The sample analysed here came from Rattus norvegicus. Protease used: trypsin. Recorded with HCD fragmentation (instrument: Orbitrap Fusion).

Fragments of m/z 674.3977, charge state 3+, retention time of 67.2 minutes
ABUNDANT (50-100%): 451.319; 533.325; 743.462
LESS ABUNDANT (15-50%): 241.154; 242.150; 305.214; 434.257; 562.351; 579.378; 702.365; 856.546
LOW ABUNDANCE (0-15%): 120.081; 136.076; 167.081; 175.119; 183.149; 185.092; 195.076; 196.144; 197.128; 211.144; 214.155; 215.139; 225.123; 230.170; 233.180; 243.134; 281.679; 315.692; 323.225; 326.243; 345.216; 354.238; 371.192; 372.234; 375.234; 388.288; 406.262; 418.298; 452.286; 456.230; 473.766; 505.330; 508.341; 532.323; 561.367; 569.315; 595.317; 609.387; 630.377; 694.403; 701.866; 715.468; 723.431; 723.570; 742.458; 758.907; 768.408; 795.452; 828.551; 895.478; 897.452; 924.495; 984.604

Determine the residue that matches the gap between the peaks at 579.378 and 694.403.
Gap 115.025: aspartate (D), residue mass 115.027.

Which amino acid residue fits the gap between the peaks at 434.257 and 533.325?
Subtraction gives 99.068, which matches the residue mass of valine (V) (99.068).

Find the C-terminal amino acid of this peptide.
Lysine, written K.

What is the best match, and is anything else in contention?
1. [TMTpro]-EVPLIQIETDQK[TMTpro] (prob. 0.99)

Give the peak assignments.
int. PL-CO 183.149
int. VP 197.128
int. PL 211.144
int. IQ-CO 214.155
int. IE-CO 215.139
int. IE-H2O 225.123
int. IQ 242.150
int. IE 243.134
y2-NH3²⁺ 281.679
tag ion 305.214
int. QIE 371.192
a1 406.262
b1 434.257
y1 451.319
int. PLIQ 452.286
a2 505.330
b2 533.325
y2-H2O 561.367
y2-NH3 562.351
y2 579.378
b3 630.377
y3 694.403
a4 715.468
b4 743.462
y4 795.452
a5 828.551
b5 856.546
y5 924.495
b6 984.604

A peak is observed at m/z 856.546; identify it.
At m/z 856.546: b5, corresponding to the first 5 residues (EVPLI), charge 1+.

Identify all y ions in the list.
y1, y2, y3, y4 and y5.